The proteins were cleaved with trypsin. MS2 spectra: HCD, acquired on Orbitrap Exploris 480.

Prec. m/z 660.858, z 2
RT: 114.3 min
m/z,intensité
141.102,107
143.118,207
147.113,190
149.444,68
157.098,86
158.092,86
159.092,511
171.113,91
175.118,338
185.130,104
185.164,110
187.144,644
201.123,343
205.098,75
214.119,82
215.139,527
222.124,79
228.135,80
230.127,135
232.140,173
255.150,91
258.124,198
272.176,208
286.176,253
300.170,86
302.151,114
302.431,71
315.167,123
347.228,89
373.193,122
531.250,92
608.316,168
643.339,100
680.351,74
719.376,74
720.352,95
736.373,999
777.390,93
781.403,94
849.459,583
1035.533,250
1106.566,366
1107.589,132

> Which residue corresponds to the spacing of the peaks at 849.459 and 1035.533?
A gap of 186.074 fits tryptophan (W), residue mass 186.079.

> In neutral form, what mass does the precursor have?
1319.701 Da; that is (m/z − 1.00728) times 2.

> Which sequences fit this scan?
TLAWLGAFGQTR (99%)

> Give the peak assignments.
internal LG-28 143.118
y1-17 158.092
immonium W 159.092
internal LG 171.113
y1 175.118
internal LA 185.130
a2 187.144
internal FG 205.098
b2 215.139
internal AW-28 230.127
internal AW 258.124
internal WL-28 272.176
b3 286.176
internal WL 300.170
y5 608.316
y7 736.373
y8 849.459
y9 1035.533
y10 1106.566